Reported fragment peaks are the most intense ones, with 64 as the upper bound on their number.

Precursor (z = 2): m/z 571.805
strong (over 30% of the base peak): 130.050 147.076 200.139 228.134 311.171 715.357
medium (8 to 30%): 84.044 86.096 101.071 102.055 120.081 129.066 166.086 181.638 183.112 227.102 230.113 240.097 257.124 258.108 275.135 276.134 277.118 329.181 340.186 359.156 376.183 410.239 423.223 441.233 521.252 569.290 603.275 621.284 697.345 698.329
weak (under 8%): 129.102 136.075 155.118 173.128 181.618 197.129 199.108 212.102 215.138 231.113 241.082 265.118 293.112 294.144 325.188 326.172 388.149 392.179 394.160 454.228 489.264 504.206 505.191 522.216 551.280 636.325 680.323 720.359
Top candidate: NLTVPELTQQ - firm, 99%
PTMs: none
Chemical formula: C49H83N13O18
Cleavages seen: 7 of 9
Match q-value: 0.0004
Organism: Arabidopsis thaliana
Observed mass: 1141.595 Da
Peak annotations: b3-18 at 311.17; a2 at 200.14; y1 at 147.08; y6 at 715.36; b2 at 228.13; y1-17 at 130.05; b4-18 at 410.24; y2-17 at 258.11; internal-PE at 227.10; internal-PEL at 340.19; internal-TQ at 230.11; imm E-18 at 84.04; imm L/I at 86.10; y2-18 at 257.12; b3 at 329.18; internal-PELTQ at 569.29; internal-PELT at 441.23; imm Q at 101.07; y2 at 275.14; y3 at 376.18; y6-17 at 698.33; imm E at 102.06; y6-18 at 697.35; y1-18 at 129.07; y3-17 at 359.16; internal-TQ-18 at 212.10; internal-VPE at 326.17; y4 at 489.26; internal-PE-28 at 199.11; internal-LT at 215.14; internal-VP at 197.13

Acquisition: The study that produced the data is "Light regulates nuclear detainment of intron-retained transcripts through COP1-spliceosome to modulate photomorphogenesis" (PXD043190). Sample source (organism): Arabidopsis thaliana. The sample: genotype: DCS2 overexpression (YFP tag); treatment: immunoprecipitation bait DCS2 (YFP tag). Enzyme used for proteolysis: trypsin. MS/MS on Orbitrap Fusion, fragmentation by HCD.